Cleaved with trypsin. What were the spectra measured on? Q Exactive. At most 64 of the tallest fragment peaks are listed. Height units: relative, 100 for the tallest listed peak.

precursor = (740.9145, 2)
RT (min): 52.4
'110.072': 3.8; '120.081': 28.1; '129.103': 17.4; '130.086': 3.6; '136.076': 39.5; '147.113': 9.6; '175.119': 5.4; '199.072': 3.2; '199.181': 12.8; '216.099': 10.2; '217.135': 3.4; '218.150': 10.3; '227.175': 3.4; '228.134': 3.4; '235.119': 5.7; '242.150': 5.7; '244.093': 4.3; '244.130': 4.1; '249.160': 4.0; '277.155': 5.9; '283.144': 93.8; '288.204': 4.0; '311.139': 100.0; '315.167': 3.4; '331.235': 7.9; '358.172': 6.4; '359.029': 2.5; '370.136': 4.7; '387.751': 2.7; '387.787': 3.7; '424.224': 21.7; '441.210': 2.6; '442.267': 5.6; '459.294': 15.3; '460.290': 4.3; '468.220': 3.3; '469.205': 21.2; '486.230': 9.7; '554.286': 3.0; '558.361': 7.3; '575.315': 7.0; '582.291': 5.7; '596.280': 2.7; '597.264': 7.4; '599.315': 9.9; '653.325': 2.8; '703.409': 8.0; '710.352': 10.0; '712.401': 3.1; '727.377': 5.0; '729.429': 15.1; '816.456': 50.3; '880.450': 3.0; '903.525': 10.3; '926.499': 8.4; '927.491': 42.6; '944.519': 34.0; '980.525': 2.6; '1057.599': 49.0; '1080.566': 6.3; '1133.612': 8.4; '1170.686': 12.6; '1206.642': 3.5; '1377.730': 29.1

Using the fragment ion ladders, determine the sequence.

The neutral mass of the precursor (m/z 740.9145, 2+) is 1479.814 Da.

The y series is read from the C-terminus and starts from water plus a proton (19.018):
y1 147.113: +128.095 = K
y2 218.150: +71.037 = A
y3 331.235: +113.085 = L/I
y4 459.294: +128.059 = Q
y5 558.361: +99.067 = V
y7 729.429: +171.068 = a gap that may be G + N (this step gives no order)
y8 816.456: +87.027 = S
y9 944.519: +128.063 = Q
y10 1057.599: +113.080 = L/I
y11 1170.686: +113.087 = L/I
Final y -> MH+: 310.14 = a gap that may be F + Y (this step gives no order)

Take a proton (1.007) as the start and read the b series from the N-terminus:
b2 311.139: +310.132 = a gap that may be F + Y (this step gives no order)
b3 424.224: +113.085 = L/I

From these steps alone: {310.132}LLQS{171.068}VQLAK. Read L as L or I.

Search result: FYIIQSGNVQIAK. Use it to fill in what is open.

FY accounts for the 310.132 gap (calc. 310.132).
GN accounts for the 171.068 gap (calc. 171.064).
The peptide's calculated mass is 1479.809 Da.

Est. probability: 99%
Matched peaks: y1 +K = 147.113 | y2 +A = 218.150 | y3 +I = 331.235 | y4 +Q = 459.294 | y5 +V = 558.361 | y7 +GN = 729.429 | y8 +S = 816.456 | y9 +Q = 944.519 | y10 +I = 1057.599 | y11 +I = 1170.686 | b2 +FY = 311.139 | b3 +I = 424.224 | y1-18 = 129.103 | y1-17 = 130.086 | y4-17 = 442.267 | y7-17 = 712.401 | y9-18 = 926.499 | y9-17 = 927.491 | a2 = 283.144 | int. II-28 = 199.181 | int. QS = 216.099 | int. II = 227.175 | int. VQ = 228.134 | int. IQ = 242.150 | int. YI-28 = 249.160 | int. YI = 277.155 | int. SGNV = 358.172 | imm. F = 120.081 | imm. Y = 136.076